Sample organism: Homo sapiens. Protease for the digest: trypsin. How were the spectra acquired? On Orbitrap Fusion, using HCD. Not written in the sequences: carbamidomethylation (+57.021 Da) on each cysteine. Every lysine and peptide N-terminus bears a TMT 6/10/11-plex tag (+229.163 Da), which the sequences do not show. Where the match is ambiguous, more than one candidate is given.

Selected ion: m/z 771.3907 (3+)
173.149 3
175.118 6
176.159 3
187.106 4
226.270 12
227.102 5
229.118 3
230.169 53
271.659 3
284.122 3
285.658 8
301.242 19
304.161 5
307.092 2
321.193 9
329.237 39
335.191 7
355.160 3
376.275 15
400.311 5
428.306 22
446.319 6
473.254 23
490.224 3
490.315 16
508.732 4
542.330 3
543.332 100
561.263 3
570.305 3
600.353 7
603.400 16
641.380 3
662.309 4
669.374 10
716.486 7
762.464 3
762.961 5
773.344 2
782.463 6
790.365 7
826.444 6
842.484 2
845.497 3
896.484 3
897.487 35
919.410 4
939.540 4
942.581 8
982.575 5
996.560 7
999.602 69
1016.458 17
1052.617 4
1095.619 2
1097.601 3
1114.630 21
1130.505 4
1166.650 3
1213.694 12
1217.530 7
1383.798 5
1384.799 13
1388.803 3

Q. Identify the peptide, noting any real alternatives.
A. ENPVLDVVSNPEQTAGEER (99%)

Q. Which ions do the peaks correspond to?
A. 175.118 is y1; 230.169 is intact tag; 304.161 is y2; 355.160 is internal PEQ; 473.254 is b2; 490.224 is y4; 508.732 is y9 2+; 561.263 is y5; 570.305 is b3; 641.380 is a4; 662.309 is y6; 669.374 is b4; 773.344 is y7-NH3; 782.463 is b5; 790.365 is y7; 897.487 is b6; 919.410 is y8; 996.560 is b7; 1016.458 is y9; 1095.619 is b8; 1130.505 is y10; 1217.530 is y11